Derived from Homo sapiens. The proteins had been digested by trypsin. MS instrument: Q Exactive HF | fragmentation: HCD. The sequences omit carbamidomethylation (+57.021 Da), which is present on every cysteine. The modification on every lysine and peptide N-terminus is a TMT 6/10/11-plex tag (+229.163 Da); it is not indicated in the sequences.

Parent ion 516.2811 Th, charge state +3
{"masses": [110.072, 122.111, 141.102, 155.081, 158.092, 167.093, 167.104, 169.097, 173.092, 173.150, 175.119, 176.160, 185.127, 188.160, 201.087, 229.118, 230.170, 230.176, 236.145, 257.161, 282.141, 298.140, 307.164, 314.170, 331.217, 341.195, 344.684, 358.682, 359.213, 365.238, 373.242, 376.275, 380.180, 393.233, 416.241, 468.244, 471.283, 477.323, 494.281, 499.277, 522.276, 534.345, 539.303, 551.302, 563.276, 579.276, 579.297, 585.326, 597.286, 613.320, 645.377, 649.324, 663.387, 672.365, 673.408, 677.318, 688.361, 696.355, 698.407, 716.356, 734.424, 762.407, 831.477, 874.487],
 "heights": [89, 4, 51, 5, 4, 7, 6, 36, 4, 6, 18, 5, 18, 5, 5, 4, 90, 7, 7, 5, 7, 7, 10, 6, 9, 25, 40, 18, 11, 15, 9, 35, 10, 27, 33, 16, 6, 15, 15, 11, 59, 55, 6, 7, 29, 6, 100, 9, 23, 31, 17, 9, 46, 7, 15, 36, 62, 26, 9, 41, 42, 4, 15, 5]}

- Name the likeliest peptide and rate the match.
    YEGHPAEGTK - secure

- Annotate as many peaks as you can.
  376.275 y1+; 477.323 y2+; 534.345 y3+; 663.387 y4+; 734.424 y5+; 831.477 y6+; 416.241 y6++; 393.233 b1+; 522.276 b2+; 579.297 b3+; 716.356 b4+; 358.682 b4++; 645.377 y4-H2O+; 365.238 a1+; 494.281 a2+; 551.302 a3+; 688.361 a4+; 141.102 int(PA-CO); 169.097 int(PA); 173.092 int(AE-CO); 201.087 int(AE); 298.140 int(PAE); 110.072 H immonium; 230.170 cleaved tag

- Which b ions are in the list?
  b1, b2, b3 and b4.